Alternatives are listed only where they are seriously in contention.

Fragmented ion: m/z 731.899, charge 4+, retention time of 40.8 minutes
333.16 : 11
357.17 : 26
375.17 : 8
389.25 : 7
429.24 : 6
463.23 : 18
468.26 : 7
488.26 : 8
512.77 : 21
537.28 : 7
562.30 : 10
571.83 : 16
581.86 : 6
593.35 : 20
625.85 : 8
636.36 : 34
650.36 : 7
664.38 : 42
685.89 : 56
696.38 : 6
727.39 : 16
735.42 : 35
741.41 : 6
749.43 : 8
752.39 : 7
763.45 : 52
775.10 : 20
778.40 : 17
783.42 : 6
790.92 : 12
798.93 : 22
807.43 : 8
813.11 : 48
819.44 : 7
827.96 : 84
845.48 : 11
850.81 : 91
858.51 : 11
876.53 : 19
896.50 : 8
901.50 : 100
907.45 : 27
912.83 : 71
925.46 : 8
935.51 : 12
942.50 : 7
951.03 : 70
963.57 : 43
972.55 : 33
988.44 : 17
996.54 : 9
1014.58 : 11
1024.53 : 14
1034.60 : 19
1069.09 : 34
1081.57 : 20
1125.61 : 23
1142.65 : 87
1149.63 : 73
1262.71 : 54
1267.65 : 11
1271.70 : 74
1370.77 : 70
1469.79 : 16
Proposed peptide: TSWLDGKHVVFGQVVEGLNVVRDIEK [99%]
PTMs: none; Bond coverage: 14 of 25; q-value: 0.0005; From protein: Peptidyl-prolyl cis-trans isomerase CYP19-1 (CYP19-1, Q38900); Location: 127-152; Taxon: Arabidopsis thaliana; Order taken from the database: T1-S2, D5-K7, G12-Q13, G17-L18, V20-K26
Explained peaks: int FGQ (333.16); b3 (375.17); b8(2+) (463.23); b4 (488.26); b9(2+) (512.77); b10(2+) (562.30); y10(2+) (571.83); y11(2+) (636.36); y12(2+) (685.89); prec-18(4+) (727.39); y13(2+) (735.42); y6-18 (741.41); y14-17(2+) (790.92); y22(3+) (813.11); y15-17(2+) (819.44); y15(2+) (827.96); y23(3+) (850.81); y7 (858.51); y16(2+) (901.50); b8-18 (907.45); y24(3+) (912.83); b8 (925.46); y17-17(2+) (942.50); y17(2+) (951.03); y8 (972.55); b9 (1024.53); y19(2+) (1069.09); y10-17 (1125.61); y10 (1142.65); y11 (1271.70); y12 (1370.77)
Further peaks fit a co-eluting peptide: TVIDASLVAGFTIR (2+, m/z 731.92): y3 (389.25); b4 (429.24); y5 (593.35); y6 (664.38); y8 (876.53); y9 (963.57); y10 (1034.60); y11 (1149.63); y12 (1262.71)

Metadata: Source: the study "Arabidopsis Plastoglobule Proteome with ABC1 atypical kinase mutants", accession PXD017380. The origin of the sample is Arabidopsis thaliana. The protease used was trypsin. The mass spectrometer used for acquisition was Q Exactive.